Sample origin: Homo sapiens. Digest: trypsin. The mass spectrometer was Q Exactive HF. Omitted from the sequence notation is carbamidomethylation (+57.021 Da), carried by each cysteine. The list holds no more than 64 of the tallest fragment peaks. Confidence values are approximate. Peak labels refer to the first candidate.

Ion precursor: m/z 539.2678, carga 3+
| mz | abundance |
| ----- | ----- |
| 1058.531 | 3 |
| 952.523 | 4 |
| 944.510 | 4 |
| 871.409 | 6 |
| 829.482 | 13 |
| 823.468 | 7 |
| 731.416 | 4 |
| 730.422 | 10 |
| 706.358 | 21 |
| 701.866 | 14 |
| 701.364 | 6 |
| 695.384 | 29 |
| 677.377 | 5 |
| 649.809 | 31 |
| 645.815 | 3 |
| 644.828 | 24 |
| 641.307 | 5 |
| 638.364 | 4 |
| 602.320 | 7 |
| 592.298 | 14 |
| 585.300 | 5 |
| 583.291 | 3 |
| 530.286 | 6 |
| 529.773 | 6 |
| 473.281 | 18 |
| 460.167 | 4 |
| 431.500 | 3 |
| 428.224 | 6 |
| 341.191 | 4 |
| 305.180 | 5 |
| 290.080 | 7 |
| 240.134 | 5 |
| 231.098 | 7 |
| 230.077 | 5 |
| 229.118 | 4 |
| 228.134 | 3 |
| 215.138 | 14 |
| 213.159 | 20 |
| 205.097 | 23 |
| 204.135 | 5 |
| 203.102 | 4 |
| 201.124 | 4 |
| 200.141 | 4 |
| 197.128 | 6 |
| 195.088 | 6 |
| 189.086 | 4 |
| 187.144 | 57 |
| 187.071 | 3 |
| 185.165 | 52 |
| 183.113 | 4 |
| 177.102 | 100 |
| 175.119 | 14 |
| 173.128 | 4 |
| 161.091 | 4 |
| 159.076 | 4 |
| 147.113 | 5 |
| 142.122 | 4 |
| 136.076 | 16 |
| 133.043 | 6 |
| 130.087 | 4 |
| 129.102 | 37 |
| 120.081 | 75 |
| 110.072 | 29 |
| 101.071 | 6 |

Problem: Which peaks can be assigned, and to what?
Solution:
  147.113 y1 +K
  341.191 y3 +GH
  428.224 y4 +S
  638.364 y6 +PL
  695.384 y7 +G
  823.468 y8 +K
  952.523 y9 +E
  592.298 y11²⁺ +AC
  649.809 y12²⁺ +D
  706.358 y13²⁺ +L
  205.097 b2 +GF
  129.102 y1-H2O
  130.087 y1-NH3
  677.377 y7-H2O
  583.291 y11-H2O²⁺
  641.307 y12-NH3²⁺
  177.102 a2
  159.076 int. DA-CO
  173.128 int. LS-CO
  183.113 int. LS-H2O
  187.071 int. DA
  195.088 int. GH
  201.124 int. LS
  229.118 int. LD
  290.080 int. CE
  110.072 Imm-H
  120.081 Imm-F
  133.043 Imm-C(cam)

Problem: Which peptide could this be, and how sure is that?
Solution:
1. GFLDACEKGPLSGHK (confidence 99%)

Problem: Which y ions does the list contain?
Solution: y1, y3, y4, y6, y7, y8, y9, y11, y12 and y13.

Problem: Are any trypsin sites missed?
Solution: Count: 1. Location: after K8.

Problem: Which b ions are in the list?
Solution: b2.